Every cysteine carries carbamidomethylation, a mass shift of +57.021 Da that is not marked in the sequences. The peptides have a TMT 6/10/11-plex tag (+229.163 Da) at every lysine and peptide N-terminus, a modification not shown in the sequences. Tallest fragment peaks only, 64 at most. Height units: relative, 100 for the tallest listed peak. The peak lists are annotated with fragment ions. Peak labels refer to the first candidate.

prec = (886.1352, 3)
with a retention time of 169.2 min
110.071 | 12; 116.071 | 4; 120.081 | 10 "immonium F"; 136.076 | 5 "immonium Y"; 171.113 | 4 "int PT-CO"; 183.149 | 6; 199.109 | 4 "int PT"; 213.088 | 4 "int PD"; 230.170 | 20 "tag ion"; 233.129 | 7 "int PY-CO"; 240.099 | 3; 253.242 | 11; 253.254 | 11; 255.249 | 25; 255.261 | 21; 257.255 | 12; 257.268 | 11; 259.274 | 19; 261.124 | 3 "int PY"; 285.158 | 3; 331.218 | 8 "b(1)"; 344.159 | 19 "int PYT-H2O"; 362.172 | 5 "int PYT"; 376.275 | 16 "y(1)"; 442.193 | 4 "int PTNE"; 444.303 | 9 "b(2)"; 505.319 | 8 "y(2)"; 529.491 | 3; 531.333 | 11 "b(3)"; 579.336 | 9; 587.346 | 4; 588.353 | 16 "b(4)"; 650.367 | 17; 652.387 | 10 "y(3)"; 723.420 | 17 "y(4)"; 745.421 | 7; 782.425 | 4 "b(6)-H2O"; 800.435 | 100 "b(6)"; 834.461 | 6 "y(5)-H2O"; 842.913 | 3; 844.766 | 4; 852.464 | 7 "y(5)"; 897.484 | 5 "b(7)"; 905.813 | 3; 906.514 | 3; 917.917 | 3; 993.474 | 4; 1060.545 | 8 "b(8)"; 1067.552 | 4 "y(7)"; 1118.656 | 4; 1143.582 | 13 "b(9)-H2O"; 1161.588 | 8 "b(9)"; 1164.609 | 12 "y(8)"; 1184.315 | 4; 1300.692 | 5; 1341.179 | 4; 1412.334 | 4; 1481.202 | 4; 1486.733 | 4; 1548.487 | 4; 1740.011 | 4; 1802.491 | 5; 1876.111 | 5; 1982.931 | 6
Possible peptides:
- TLSGPDPYTLFAPTNEAFEK 0.99
Formula: C117[13C]8H188N24[15N]2O37 | Monoisotopic mass: 2655.3838 Da | Share of listed intensity explained: 58% | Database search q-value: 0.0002 | From protein: FAS1 domain-containing protein (MGAL_10B041564, A0A8B6F6T7) | Order not fixed by the main ion series: P5-D6, L10-A12, T14-N15

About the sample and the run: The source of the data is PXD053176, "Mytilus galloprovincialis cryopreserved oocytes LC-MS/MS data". Species sampled: Mytilus galloprovincialis. Digest: trypsin. Spectra were acquired on LTQ Orbitrap Elite.